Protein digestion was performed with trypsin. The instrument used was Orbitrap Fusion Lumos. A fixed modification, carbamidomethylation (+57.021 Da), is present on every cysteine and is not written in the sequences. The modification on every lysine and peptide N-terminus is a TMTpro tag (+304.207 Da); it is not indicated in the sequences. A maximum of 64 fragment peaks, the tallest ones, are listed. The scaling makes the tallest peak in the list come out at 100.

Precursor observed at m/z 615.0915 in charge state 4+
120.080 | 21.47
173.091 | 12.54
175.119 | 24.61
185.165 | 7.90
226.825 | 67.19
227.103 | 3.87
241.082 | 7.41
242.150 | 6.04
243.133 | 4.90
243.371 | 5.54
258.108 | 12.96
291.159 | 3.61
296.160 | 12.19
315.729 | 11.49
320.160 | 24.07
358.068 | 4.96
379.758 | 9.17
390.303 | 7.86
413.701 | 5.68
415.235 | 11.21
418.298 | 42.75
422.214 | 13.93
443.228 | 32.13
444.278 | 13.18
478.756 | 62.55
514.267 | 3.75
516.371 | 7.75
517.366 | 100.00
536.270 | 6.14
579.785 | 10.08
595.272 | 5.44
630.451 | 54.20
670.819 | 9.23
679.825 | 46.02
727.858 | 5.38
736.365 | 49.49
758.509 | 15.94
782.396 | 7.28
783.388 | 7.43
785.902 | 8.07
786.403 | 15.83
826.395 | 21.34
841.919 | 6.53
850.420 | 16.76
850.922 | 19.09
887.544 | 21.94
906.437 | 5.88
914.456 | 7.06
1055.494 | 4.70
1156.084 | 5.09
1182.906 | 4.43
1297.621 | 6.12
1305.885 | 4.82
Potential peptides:
- IVIQEVLEASDIPYRHDR, probability 99%
Chemical formula: C103[13C]7H178N28[15N]2O33 | Calculated monoisotopic mass: 2456.3348 Da | Precursor error: +0.8 ppm | Intensity explained: 63% | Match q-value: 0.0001 | Observed mass: 2456.337 Da | Stretches of unproven order: E8-A9, P13-D17
Explained peaks:
* 517.37 = b2
* 478.76 = y7 2+
* 630.45 = b3
* 736.37 = y12 2+
* 679.83 = y11 2+
* 418.30 = b1
* 175.12 = y1
* 887.54 = b5
* 826.40 = y6-NH3
* 850.92 = y14 2+ M+1
* 850.42 = y14 2+
* 758.51 = b4
* 422.21 = y6 2+
* 258.11 = internal-QE
* 579.79 = y9 2+
* 670.82 = y11-H2O 2+
* 785.90 = y13 2+
* 390.30 = a1
* 914.46 = y15 2+
* 536.27 = y8 2+
* 242.15 = internal-IQ
* 413.70 = y6-NH3 2+
* 727.86 = y12-NH3 2+
* 243.13 = internal-LE